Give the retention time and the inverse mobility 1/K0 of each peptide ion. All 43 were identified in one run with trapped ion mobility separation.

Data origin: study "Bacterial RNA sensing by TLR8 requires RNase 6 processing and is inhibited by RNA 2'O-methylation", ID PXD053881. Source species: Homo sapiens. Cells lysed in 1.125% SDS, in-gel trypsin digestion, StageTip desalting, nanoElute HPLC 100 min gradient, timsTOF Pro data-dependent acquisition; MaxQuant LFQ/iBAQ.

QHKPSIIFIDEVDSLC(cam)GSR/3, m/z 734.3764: 70.1 min, 1/K0 0.911
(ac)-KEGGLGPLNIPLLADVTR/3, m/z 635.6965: 88.7 min, 1/K0 0.841
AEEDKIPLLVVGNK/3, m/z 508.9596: 57.7 min, 1/K0 0.809
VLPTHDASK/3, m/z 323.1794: 5.7 min, 1/K0 0.699
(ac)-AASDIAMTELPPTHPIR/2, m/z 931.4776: 57.6 min, 1/K0 1.175
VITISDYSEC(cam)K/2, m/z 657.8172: 37.9 min, 1/K0 0.939
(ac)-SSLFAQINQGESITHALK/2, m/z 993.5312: 69.5 min, 1/K0 1.206
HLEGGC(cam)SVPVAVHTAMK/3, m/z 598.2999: 28.9 min, 1/K0 0.929
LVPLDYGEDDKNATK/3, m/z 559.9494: 33.8 min, 1/K0 0.819
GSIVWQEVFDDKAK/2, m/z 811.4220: 66.0 min, 1/K0 1.054
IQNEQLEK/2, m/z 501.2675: 8.3 min, 1/K0 0.843
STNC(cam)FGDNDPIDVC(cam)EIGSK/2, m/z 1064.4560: 63.0 min, 1/K0 1.159
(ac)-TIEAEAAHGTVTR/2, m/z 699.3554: 18.1 min, 1/K0 0.995
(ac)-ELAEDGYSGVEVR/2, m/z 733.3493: 51.9 min, 1/K0 0.993
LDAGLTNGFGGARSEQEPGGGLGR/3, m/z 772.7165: 77.9 min, 1/K0 0.928
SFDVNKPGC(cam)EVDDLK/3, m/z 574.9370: 40.7 min, 1/K0 0.808
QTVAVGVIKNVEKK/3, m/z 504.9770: 28.4 min, 1/K0 0.861
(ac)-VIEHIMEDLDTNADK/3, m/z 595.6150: 77.0 min, 1/K0 0.812
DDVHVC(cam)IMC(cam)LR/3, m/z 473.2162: 56.1 min, 1/K0 0.769
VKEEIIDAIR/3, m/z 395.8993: 37.1 min, 1/K0 0.758
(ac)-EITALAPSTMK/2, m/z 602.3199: 58.5 min, 1/K0 0.916
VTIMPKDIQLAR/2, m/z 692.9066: 51.1 min, 1/K0 1.015
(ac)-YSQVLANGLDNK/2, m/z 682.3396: 57.8 min, 1/K0 0.975
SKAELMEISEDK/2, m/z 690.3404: 25.7 min, 1/K0 0.964
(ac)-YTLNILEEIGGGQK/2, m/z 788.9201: 88.9 min, 1/K0 1.024
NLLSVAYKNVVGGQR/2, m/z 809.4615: 69.2 min, 1/K0 1.120
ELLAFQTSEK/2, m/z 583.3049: 46.3 min, 1/K0 0.907
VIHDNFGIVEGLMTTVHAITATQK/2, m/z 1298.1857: 89.2 min, 1/K0 1.383
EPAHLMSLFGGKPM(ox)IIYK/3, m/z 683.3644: 68.9 min, 1/K0 0.916
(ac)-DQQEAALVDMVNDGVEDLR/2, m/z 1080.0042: 88.8 min, 1/K0 1.214
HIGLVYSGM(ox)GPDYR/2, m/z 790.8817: 38.7 min, 1/K0 1.037
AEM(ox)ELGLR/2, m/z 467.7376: 37.6 min, 1/K0 0.818
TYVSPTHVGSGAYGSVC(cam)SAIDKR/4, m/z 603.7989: 45.8 min, 1/K0 0.948
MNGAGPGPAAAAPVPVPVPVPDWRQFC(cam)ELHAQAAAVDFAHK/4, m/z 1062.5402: 94.1 min, 1/K0 1.086
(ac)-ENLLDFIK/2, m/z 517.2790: 86.7 min, 1/K0 0.870
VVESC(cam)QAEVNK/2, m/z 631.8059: 8.5 min, 1/K0 0.918
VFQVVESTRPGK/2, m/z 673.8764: 23.9 min, 1/K0 0.974
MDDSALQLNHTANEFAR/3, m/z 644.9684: 52.3 min, 1/K0 0.828
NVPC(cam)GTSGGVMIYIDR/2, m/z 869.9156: 63.9 min, 1/K0 1.075
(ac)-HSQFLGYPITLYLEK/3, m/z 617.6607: 85.7 min, 1/K0 0.908
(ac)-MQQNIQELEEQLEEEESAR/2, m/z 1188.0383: 85.3 min, 1/K0 1.243
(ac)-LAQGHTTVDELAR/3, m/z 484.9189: 34.2 min, 1/K0 0.787
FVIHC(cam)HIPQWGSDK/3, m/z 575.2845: 48.3 min, 1/K0 0.832